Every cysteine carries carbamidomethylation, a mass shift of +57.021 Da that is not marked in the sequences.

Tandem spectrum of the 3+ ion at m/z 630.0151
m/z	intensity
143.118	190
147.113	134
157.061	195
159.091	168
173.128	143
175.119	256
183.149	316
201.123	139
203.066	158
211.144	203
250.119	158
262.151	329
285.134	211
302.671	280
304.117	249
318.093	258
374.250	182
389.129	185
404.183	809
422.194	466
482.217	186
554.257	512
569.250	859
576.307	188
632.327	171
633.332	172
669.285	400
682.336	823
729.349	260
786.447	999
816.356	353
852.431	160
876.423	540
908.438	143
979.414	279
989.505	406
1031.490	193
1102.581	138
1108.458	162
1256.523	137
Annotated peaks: 786.45 = y7, 876.42 = b8, 989.51 = b9, 729.35 = b7, 576.31 = y5, 374.25 = y3, 1102.58 = b10, 147.11 = y1
Likeliest peptide: RDEASGLFLLPLSDARK - probable
Theoretical neutral mass: 1887.0214 Da | Precursor mass error: +1.1 ppm | Matched intensity: 24% | Source protein: Plectin (PLEC, A0A3Q1MRS3)
Looks chimeric with: HFHPLFEYFDYESR (3+), giving 175.12 = y1, 262.15 = y2, 285.13 = b2, 422.19 = b3, 554.26 = y4, 632.33 = b5, 669.29 = y5, 816.36 = y6, 908.44 = b7, 979.41 = y7, 1108.46 = y8

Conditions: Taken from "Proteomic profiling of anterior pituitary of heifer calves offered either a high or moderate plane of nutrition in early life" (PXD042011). Taxonomy: Bos taurus. The sample: material: anterior pituitary; time: 21 weeks of age. Proteins were subjected to digestion with trypsin. Instrument: Q Exactive HF, HCD.